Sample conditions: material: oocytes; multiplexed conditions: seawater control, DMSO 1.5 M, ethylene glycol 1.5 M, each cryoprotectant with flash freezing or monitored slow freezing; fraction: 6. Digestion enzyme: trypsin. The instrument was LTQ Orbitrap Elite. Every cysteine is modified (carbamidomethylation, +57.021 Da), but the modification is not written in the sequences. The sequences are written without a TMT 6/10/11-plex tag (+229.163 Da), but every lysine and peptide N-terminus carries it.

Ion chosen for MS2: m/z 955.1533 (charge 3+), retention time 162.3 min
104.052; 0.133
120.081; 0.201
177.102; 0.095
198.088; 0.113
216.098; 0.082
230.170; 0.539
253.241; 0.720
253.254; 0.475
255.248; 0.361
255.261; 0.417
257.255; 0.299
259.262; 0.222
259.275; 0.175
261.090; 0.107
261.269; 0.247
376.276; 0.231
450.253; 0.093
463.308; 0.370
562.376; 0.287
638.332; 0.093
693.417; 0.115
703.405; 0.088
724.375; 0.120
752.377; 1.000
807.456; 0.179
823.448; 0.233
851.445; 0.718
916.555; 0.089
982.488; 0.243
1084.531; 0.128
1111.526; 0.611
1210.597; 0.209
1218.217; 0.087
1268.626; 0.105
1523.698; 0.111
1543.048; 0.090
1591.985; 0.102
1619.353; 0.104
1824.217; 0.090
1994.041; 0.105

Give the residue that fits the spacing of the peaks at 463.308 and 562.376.
A difference of 99.068 is observed; it matches valine (V), residue mass 99.068.

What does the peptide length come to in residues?
22 residues long.

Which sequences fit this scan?
GYSTNVMEVGFNTEGLQNMVSK [99%]

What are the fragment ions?
752.38,b5
851.45,b6
1111.53,b8
230.17,cleaved tag
463.31,y2
562.38,y3
982.49,b7
823.45,a6
376.28,y1
1210.60,b9
120.08,immonium F
807.46,y5
104.05,immonium M
693.42,y4
198.09,TN-H2O internal
261.09,ME internal
450.25,b2
638.33,b4
216.10,TN internal

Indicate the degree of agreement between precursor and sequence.
The calculated m/z comes out at 955.1505, for an error of +2.9 ppm.

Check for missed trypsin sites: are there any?
Zero.

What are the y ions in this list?
y1, y2, y3, y4 and y5.